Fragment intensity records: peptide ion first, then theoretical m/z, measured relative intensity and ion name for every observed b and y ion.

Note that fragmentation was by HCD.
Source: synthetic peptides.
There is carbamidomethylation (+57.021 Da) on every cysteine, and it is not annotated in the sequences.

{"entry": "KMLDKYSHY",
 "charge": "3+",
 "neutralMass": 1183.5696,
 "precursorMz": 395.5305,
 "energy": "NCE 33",
 "ms2": [[182.081, 54, "y1"], [244.631, 3, "b4(2+)"], [260.143, 5, "b2"], [319.140, 100, "y2"], [349.169, 10, "y5(2+)"], [373.227, 7, "b3"], [406.172, 92, "y3"], [406.682, 11, "y6(2+)"], [463.224, 19, "y7(2+)"], [488.254, 30, "b4"], [528.745, 16, "y8(2+)"], [569.235, 65, "y4"], [697.330, 28, "y5"], [812.357, 51, "y6"], [925.441, 19, "y7"]]}

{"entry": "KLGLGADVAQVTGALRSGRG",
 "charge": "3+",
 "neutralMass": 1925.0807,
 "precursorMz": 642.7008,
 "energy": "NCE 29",
 "ms2": [[242.186, 9, "b2"], [299.208, 2, "b3"], [376.194, 1, "y4"], [412.292, 4, "b4"], [437.746, 1, "y9(2+)"], [469.313, 1, "b5"], [487.281, 1, "y10(2+)"], [540.350, 1, "b6"], [551.310, 1, "y11(2+)"], [586.828, 8, "y12(2+)"], [636.363, 25, "y13(2+)"], [655.377, 3, "b7"], [693.876, 12, "y14(2+)"], [729.395, 10, "y15(2+)"], [757.905, 55, "y16(2+)"], [814.447, 11, "y17(2+)"], [842.958, 100, "y18(2+)"], [874.485, 1, "y9"], [899.500, 50, "y19(2+)"], [953.541, 2, "b10"]]}

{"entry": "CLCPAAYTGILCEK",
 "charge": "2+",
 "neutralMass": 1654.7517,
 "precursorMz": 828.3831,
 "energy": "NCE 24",
 "ms2": [[147.113, 2, "y1"], [274.122, 32, "b2"], [276.155, 2, "y2"], [434.153, 68, "b3"], [436.186, 6, "y3"], [531.205, 1, "b4"], [549.270, 8, "y4"], [602.242, 5, "b5"], [611.810, 8, "y11(2+)"], [662.354, 1, "y5"], [673.280, 8, "b6"], [691.826, 49, "y12(2+)"], [719.376, 9, "y6"], [748.368, 1, "y13(2+)"], [820.423, 13, "y7"], [836.343, 3, "b7"], [937.391, 1, "b8"], [983.487, 20, "y8"], [994.412, 1, "b9"], [1054.524, 14, "y9"], [1107.496, 2, "b10"], [1125.561, 6, "y10"], [1220.580, 1, "b11"], [1222.614, 100, "y11"], [1382.644, 23, "y12"]]}

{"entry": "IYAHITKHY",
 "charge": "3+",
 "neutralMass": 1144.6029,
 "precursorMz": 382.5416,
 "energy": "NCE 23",
 "ms2": [[182.081, 3, "y1"], [224.121, 1, "y3(2+)"], [243.129, 1, "b4(2+)"], [274.645, 1, "y4(2+)"], [277.155, 3, "b2"], [299.671, 1, "b5(2+)"], [319.140, 7, "y2"], [331.187, 2, "y5(2+)"], [348.192, 1, "b3"], [350.195, 1, "b6(2+)"], [399.716, 17, "y6(2+)"], [414.242, 1, "b7(2+)"], [435.235, 44, "y7(2+)"], [447.235, 1, "y3"], [482.772, 1, "b8(2+)"], [485.251, 3, "b4"], [516.767, 100, "y8(2+)"], [548.283, 4, "y4"], [598.335, 1, "b5"], [661.367, 4, "y5"], [699.382, 1, "b6"], [798.426, 1, "y6"], [827.477, 1, "b7"], [869.463, 1, "y7"]]}

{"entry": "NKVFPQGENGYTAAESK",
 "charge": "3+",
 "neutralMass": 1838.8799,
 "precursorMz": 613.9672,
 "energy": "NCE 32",
 "ms2": [[147.113, 100, "y1"], [234.145, 39, "y2"], [243.145, 22, "b2"], [342.214, 26, "b3"], [363.187, 13, "y3"], [386.211, 6, "b7(2+)"], [434.225, 32, "y4"], [489.282, 79, "b4"], [505.262, 37, "y5"], [536.265, 8, "b10(2+)"], [586.335, 19, "b5"], [606.309, 69, "y6"], [617.796, 4, "b11(2+)"], [668.320, 15, "b12(2+)"], [676.310, 42, "y13(2+)"], [749.844, 11, "y14(2+)"], [769.373, 24, "y7"], [771.415, 14, "b7"], [799.378, 5, "y15(2+)"], [826.394, 32, "y8"], [900.457, 8, "b8"], [940.437, 27, "y9"], [1071.522, 5, "b10"], [1126.501, 21, "y11"]]}

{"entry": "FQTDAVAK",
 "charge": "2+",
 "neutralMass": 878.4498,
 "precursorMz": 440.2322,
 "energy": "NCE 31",
 "ms2": [[147.113, 15, "y1"], [218.150, 42, "y2"], [276.134, 25, "b2"], [317.218, 13, "y3"], [388.255, 19, "y4"], [503.282, 10, "y5"], [604.330, 100, "y6"], [732.389, 18, "y7"]]}

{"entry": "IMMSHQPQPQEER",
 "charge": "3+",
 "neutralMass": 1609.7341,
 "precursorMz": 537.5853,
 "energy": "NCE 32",
 "ms2": [[175.119, 34, "y1"], [245.132, 20, "b2"], [304.162, 28, "y2"], [329.661, 18, "y5(2+)"], [574.776, 15, "y9(2+)"], [618.292, 19, "y10(2+)"], [658.315, 99, "y5"], [749.332, 23, "y12(2+)"], [883.427, 100, "y7"]]}

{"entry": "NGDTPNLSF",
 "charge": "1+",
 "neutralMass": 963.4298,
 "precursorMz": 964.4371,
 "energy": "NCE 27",
 "ms2": [[172.072, 3, "b2"], [287.099, 3, "b3"], [366.202, 2, "y3"], [388.146, 18, "b4"], [577.298, 100, "y5"], [599.242, 8, "b6"], [678.346, 9, "y6"], [712.326, 20, "b7"], [799.358, 13, "b8"]]}

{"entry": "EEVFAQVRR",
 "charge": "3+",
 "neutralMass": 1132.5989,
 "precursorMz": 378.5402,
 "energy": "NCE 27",
 "ms2": [[166.114, 1, "y2(2+)"], [175.119, 5, "y1"], [215.648, 1, "y3(2+)"], [259.092, 2, "b2"], [279.677, 3, "y4(2+)"], [315.196, 34, "y5(2+)"], [331.220, 1, "y2"], [388.730, 100, "y6(2+)"], [438.264, 49, "y7(2+)"], [502.785, 5, "y8(2+)"], [558.347, 1, "y4"], [629.384, 1, "y5"], [776.453, 1, "y6"]]}

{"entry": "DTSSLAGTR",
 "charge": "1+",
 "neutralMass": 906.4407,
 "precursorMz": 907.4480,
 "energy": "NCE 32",
 "ms2": [[175.119, 24, "y1"], [217.082, 3, "b2"], [276.167, 3, "y2"], [333.188, 5, "y3"], [391.146, 7, "b4"], [404.225, 6, "y4"], [504.230, 6, "b5"], [517.309, 4, "y5"], [575.267, 4, "b6"], [604.341, 5, "y6"], [632.289, 2, "b7"], [691.373, 4, "y7"], [792.421, 100, "y8"]]}